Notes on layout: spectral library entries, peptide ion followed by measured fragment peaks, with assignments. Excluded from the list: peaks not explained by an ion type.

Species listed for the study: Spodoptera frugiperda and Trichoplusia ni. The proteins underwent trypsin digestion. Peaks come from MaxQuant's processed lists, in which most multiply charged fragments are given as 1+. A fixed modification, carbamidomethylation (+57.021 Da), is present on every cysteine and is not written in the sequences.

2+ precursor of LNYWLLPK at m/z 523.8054
BEGIN PEAKS
129.102   7.80 [y1-H2O]
136.076   10.63 [Y immonium]
147.113   11.53 [y1]
159.092   15.52 [W immonium]
200.139   7.95 [a2]
211.106   10.85 [b2-NH3]
226.155   7.97 [y2-H2O]
228.135   41.28 [b2]
244.166   100.00 [y2]
350.151   26.39 [internal YW]
357.251   31.90 [y3]
463.235   14.97 [internal YWL]
470.334   26.62 [y4]
577.273   14.87 [b4]
656.417   12.31 [y5]
819.481   48.93 [y6]
916.491   10.81 [y7-NH3]
933.524   30.80 [y7]
END PEAKS
How sure: 99%

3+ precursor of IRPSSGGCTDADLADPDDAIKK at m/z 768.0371
BEGIN PEAKS
129.102   4.74 [y1-H2O]
213.088   3.19 [internal DP]
217.082   4.03 [internal TD]
253.166   24.16 [b2-NH3]
270.193   27.08 [b2]
275.209   13.06 [y2]
300.155   3.73 [internal ADL]
302.100   3.98 [internal DAD]
328.116   5.72 [internal DPD]
388.294   4.58 [y3]
393.721   21.25 [y7++]
399.150   9.08 [internal ADPD]
403.145   3.45 [internal TDAD]
451.235   5.21 [y8++]
454.278   3.27 [b4]
459.328   10.39 [y4]
551.757   5.30 [b11++]
574.356   5.04 [y5]
655.358   10.36 [b7]
689.383   3.30 [y6]
786.436   92.58 [y7]
815.382   14.99 [b8]
901.462   30.59 [y8]
972.502   56.64 [y9]
1031.457   18.40 [b10]
1085.569   9.97 [y10]
1217.525   100.00 [b12]
1516.678   6.16 [b15]
END PEAKS
How sure: 99%